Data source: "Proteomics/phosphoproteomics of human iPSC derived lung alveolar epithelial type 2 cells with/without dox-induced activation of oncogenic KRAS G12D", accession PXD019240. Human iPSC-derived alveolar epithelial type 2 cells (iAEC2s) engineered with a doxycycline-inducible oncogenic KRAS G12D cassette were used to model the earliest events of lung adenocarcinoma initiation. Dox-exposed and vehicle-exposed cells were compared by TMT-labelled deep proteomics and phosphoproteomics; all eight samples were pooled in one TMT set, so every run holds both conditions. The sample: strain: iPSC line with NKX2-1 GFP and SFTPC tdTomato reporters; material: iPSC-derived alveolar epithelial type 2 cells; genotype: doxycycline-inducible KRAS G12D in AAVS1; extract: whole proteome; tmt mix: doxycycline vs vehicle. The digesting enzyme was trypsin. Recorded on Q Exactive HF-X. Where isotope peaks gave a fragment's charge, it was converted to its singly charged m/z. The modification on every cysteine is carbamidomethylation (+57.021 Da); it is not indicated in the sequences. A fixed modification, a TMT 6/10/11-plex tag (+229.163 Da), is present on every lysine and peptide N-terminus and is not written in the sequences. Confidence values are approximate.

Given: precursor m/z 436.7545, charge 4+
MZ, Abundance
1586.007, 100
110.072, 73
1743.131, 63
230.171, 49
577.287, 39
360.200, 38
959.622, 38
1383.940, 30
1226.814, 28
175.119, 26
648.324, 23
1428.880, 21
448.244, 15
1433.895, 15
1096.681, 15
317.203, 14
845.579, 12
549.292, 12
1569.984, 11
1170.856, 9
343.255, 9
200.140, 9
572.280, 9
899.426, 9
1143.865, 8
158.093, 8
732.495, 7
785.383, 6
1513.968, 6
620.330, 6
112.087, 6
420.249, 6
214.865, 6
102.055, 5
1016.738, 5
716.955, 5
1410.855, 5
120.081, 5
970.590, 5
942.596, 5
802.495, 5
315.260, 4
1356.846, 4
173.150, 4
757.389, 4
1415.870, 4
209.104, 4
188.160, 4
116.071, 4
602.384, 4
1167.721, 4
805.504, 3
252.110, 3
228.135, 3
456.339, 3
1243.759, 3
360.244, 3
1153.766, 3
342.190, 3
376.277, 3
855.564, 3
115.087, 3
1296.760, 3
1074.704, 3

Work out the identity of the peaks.
175.119 y1, 732.495 y4, 845.579 y5, 959.622 y6, 1096.681 y7, 1167.721 y8, 1296.760 y9, 317.203 b1, 448.244 b2, 577.287 b3, 648.324 b4, 785.383 b5, 899.426 b6, 158.093 y1-NH3, 602.384 y3-NH3, 942.596 y6-NH3, 420.249 a2, 549.292 a3, 620.330 a4, 757.389 a5, 102.055 immonium E, 110.072 immonium H, 112.087 immonium R-NH3, 230.171 cleaved tag

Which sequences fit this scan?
{"SMEAHNILSKR": "firm, 99%"}